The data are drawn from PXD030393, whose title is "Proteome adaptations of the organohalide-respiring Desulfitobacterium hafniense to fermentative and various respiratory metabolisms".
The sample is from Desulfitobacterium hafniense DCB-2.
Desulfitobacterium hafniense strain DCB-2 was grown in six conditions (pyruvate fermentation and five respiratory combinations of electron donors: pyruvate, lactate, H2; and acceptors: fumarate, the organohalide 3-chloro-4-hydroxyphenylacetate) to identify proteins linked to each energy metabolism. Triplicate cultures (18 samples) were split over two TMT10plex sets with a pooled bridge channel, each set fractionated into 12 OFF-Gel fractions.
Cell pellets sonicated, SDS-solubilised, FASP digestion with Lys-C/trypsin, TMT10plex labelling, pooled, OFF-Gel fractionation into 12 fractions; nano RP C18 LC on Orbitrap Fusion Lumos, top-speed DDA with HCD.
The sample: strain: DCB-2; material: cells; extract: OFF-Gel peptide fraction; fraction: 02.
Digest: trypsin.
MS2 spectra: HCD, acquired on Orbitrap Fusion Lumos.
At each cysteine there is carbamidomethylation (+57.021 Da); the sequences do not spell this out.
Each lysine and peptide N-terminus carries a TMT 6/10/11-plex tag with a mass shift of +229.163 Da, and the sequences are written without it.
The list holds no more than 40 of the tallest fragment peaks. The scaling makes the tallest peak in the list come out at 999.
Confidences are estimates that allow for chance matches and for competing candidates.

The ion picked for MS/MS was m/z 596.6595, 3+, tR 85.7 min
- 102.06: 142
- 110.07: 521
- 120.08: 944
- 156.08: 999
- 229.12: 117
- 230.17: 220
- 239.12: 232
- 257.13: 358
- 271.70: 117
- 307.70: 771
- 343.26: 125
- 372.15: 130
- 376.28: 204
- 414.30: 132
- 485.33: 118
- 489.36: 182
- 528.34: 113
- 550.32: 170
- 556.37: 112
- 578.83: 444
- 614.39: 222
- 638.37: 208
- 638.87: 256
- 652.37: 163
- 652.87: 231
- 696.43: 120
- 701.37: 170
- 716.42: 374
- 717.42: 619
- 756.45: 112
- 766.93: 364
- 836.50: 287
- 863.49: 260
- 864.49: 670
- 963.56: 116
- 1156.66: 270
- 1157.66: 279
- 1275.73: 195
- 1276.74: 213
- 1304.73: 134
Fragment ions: 156.08 = y1+, 120.08 = Imm-F, 307.70 = b3++, 110.07 = Imm-H, 578.83 = b9++, 257.13 = y2+, 1157.66 = b9+ isotope, 1156.66 = b9+, 239.12 = y2-H2O+, 652.87 = b10++ isotope, 614.39 = b3+, 230.17 = tag ion, 550.32 = b8++, 652.37 = b10++, 102.06 = Imm-E, 372.15 = y3+, 696.43 = b4-NH3+, 229.12 = internal LD
Peptide: RLDVVTEGGFIDTH
Confidence: confident
Could also be: none found
Mods: only the fixed ones
Elemental formula: C76[13C]4H127N20[15N]O25
Calculated mass: 1786.9417 Da
Intensity explained: 55%
Backbone bonds with an ion: 7 of 13
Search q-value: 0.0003
Taxon: Desulfitobacterium hafniense
Peptide ends: one end was not made by the enzyme